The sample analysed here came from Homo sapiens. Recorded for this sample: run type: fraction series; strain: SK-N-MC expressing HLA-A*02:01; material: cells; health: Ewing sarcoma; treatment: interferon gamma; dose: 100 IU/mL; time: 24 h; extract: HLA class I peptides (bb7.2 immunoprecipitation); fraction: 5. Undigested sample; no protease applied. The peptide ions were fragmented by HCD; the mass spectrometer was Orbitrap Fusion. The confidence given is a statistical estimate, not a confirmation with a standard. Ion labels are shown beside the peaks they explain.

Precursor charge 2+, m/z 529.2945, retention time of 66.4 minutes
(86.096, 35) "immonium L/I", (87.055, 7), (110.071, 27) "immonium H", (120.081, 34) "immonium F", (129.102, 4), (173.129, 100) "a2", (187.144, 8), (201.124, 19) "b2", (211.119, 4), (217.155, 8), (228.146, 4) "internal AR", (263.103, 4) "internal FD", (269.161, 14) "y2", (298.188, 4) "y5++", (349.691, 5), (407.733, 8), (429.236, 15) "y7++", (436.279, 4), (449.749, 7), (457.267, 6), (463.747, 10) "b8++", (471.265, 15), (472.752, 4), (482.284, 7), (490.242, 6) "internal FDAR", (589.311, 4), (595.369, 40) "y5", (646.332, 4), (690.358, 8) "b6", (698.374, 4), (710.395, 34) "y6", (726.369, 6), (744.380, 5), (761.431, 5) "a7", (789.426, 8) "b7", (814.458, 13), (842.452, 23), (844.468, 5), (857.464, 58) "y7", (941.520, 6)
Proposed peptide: SLFDARVHL
Posterior probability: 99%
Mods: none; Elemental formula: C48H76N14O13; Theoretical neutral mass: 1056.5716 Da; Matched intensity: 73%; Bonds covered: 6 of 8; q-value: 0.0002; Order not shown by the fragments: S1-L2, A5-R6